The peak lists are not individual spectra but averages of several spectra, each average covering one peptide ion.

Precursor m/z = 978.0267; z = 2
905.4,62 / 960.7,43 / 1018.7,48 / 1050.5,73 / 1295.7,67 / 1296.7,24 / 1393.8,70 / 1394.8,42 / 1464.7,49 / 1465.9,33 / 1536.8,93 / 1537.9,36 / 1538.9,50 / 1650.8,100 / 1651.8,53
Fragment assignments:
905.4	b6
1018.7	b7
1050.5	y8
1393.8	y11
1394.8	y11 13C
1464.7	y12
1465.9	y12 13C
1538.9	b11
Peptide call: (itraq8)-DAAVLMIEYIDEIR - fairly confident
Modified residues: an iTRAQ 8-plex tag on the N-terminus
Monoisotopic mass: 1954.0388 Da

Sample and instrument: The sample analysed here came from Arabidopsis thaliana. MS/MS fragmentation: CID. MS2 resolution: low (0.5 m/z tolerance).